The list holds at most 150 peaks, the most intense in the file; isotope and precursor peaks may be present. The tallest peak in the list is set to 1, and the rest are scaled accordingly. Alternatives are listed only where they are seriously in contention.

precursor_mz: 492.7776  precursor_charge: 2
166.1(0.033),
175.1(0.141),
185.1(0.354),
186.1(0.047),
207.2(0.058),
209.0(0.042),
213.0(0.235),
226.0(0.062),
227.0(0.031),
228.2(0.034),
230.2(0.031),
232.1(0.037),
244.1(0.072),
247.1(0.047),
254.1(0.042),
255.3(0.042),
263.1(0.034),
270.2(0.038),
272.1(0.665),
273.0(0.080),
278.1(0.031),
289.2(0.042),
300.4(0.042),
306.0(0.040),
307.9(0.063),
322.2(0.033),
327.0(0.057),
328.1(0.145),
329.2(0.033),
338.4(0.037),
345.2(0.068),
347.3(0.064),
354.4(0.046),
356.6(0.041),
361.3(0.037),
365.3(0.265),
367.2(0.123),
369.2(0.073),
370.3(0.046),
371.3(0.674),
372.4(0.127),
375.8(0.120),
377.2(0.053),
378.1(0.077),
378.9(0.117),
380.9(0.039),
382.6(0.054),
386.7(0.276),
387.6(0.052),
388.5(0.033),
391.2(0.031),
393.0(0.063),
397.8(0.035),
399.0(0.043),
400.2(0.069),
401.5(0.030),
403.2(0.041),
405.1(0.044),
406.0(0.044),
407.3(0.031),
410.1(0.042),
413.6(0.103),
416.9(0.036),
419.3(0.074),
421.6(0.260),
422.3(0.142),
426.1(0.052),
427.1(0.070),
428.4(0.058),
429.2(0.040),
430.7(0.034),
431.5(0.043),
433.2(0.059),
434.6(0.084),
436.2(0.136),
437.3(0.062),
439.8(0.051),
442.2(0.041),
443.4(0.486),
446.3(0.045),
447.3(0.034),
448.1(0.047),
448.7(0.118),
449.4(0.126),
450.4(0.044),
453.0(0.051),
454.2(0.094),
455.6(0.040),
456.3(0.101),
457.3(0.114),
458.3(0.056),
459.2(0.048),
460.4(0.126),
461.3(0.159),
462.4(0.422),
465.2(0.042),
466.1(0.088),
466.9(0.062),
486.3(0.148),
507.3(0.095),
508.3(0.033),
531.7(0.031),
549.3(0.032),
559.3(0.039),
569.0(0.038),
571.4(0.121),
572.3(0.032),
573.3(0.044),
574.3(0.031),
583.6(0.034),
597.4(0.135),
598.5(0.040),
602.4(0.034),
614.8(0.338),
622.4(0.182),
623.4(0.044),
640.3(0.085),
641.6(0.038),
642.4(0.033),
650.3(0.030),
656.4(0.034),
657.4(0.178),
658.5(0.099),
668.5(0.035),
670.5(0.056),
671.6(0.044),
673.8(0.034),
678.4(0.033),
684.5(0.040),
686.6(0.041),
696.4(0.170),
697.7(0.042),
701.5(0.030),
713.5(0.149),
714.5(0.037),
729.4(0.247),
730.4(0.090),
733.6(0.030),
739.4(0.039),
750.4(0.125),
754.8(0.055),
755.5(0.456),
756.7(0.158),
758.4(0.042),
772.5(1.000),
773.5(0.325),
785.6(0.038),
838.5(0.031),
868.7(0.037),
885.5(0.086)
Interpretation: VLDK(carb)DVPR
P(correct): 90%
PTMs: carbamylation on K4
Monoisotopic mass: 983.5400 Da
Error: +0.7 ppm
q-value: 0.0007
Observed mass: 983.541 Da
Residues whose order the peaks leave open: none
Matched peaks:
| m/z | ion |
|---|---|
| 175.1 | y1 |
| 185.1 | a2 |
| 213.0 | b2 |
| 272.1 | y2 |
| 328.1 | b3 |
| 371.3 | y3 |
| 372.4 | y3 iso1 |
| 386.7 | y6++ |
| 443.4 | y7++ |
| 486.3 | y4 |
| 597.4 | b5-NH3 |
| 598.5 | b5-NH3 iso1 |
| 640.3 | y5-NH3 |
| 657.4 | y5 |
| 658.5 | y5 iso1 |
| 696.4 | b6-NH3 |
| 713.5 | b6 |
| 714.5 | b6 iso1 |
| 772.5 | y6 |
| 773.5 | y6 iso1 |
| 885.5 | y7 |

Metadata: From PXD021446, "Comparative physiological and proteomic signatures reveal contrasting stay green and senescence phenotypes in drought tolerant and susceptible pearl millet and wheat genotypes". Species in the dataset: Triticum aestivum and [Pennisetum] glaucum subsp. monodii. The sample: extract: total protein, SDS-PAGE pre-fractionated, in-gel tryptic digest. Digestion enzyme: trypsin. Note that the data were acquired on LTQ Orbitrap Elite with CID fragmentation. The fragment scans are low resolution (about ±0.5 m/z).